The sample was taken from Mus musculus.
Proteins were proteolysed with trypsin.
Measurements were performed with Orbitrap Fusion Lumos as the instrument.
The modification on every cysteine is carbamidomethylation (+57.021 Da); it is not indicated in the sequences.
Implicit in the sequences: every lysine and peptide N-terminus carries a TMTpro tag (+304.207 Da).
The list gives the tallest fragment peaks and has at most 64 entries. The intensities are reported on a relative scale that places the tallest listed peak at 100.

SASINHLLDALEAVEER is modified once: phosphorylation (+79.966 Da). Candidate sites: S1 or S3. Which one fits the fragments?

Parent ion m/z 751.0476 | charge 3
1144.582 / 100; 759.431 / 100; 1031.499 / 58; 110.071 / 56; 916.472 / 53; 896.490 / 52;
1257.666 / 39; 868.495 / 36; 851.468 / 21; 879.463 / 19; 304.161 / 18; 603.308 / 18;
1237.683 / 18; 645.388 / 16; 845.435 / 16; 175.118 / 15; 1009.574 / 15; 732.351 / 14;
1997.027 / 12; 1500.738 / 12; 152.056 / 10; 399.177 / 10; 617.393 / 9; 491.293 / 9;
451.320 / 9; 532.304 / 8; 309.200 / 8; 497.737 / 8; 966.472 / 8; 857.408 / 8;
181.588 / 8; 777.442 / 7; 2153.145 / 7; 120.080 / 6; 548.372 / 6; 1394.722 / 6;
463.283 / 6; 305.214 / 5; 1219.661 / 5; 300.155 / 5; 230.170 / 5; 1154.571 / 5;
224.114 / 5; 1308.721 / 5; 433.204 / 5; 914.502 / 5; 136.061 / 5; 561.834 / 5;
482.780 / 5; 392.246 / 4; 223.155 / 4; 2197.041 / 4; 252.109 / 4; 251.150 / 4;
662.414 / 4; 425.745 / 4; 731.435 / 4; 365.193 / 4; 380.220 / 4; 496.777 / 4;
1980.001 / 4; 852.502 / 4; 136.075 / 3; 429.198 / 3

Putting the modification on S3 matches b1 at 392.246 and b2 at 463.283; putting it on S1 does not. Site assignment: S3 (SAS(ph)INHLLDALEAVEER).

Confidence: very strong, 99%
Matched peaks: 175.118 (y1); 304.161 (y2); 433.204 (y3); 603.308 (y5); 732.351 (y6); 845.435 (y7); 916.472 (y8); 1031.499 (y9); 1144.582 (y10); 1257.666 (y11); 1394.722 (y12); 392.246 (b1); 463.283 (b2); 857.408 (b5); 497.737 (b6²⁺); 532.304 (b3-H3PO4); 645.388 (b4-H3PO4); 759.431 (b5-H3PO4); 896.490 (b6-H3PO4); 1009.574 (b7-H3PO4); 561.834 (b8-H3PO4²⁺); 1237.683 (b9-H3PO4); 1308.721 (b10-H3PO4); 223.155 (internal HL-CO); 224.114 (internal NH-CO); 251.150 (internal HL); 252.109 (internal NH); 300.155 (internal LDA); 365.193 (internal INH); 429.198 (internal DALE); 110.071 (immonium H); 305.214 (cleaved tag)